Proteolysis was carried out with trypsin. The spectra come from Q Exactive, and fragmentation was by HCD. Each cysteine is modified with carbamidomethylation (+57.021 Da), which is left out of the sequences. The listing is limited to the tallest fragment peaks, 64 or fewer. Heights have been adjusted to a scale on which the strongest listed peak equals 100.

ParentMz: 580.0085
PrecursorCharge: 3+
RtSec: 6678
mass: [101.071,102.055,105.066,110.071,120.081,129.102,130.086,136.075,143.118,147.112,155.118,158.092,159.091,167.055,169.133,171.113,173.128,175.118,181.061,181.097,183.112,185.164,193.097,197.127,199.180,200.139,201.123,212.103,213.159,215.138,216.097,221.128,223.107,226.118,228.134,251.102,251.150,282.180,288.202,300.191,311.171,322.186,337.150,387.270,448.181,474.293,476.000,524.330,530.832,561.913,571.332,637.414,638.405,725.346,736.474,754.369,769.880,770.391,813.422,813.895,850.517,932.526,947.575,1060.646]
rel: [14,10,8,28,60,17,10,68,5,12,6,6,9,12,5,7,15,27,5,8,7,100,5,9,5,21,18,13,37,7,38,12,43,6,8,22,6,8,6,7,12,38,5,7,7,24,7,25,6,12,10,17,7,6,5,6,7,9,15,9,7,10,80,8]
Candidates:
- VLSYSQLPNVIHVIR [99%]
PTMs: none
Elemental formula: C80H132N22O21
Precursor mass error: +5.7 ppm
Backbone bonds with an ion: 11 of 14
Stretches of unproven order: V1-L2, Y4-Q6
Fragment assignments:
  175.118 y(1) +R
  288.202 y(2) +I
  387.270 y(3) +V
  524.330 y(4) +H
  637.414 y(5) +I
  736.474 y(6) +V
  850.517 y(7) +N
  947.575 y(8) +P
  474.293 y(8)++
  530.832 y(9)++ +L
  213.159 b(2) +VL
  300.191 b(3) +S
  158.092 y(1)-NH3
  282.180 b(3)-H2O
  185.164 a(2)
  173.128 int. LS-CO
  183.112 int. LS-H2O
  201.123 int. LS
  212.103 int. PN
  216.097 int. SQ
  223.107 int. SY-CO
  251.102 int. SY
  251.150 int. IH
  311.171 int. PNV
  101.071 imm. Q
  110.071 imm. H
  136.075 imm. Y